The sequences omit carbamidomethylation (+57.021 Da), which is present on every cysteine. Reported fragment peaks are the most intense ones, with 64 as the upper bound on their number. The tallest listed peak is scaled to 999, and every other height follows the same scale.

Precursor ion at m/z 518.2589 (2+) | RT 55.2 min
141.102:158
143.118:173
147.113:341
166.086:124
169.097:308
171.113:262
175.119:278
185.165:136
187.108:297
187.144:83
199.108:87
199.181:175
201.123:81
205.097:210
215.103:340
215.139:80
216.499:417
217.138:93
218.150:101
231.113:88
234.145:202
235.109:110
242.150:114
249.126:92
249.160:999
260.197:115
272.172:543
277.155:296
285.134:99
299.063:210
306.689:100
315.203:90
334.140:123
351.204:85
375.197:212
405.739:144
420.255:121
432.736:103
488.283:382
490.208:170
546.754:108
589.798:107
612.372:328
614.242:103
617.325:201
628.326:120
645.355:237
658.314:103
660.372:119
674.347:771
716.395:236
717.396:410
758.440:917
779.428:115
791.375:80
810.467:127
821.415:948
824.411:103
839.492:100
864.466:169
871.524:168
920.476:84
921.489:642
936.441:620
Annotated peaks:
- 175.119: y1
- 375.197: y3
- 488.283: y4
- 617.325: y5
- 674.347: y6
- 821.415: y7
- 936.441: y8
- 215.103: b2
- 187.108: a2
- 334.140: int(FGE)
Peptide call: VDFGEIAER, firm, 99%
Mods: none
Elemental formula: C45H70N12O16
Calculated mass: 1034.5033 Da
Precursor mass error: -0.0 ppm
Backbone bonds with an ion: 7 of 8
Taxon: Bos taurus

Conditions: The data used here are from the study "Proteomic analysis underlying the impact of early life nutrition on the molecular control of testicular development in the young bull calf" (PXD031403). Sample from Bos taurus. Recorded for this sample: material: testes parenchyma. Cleaved with trypsin. Instrument: Q Exactive, HCD.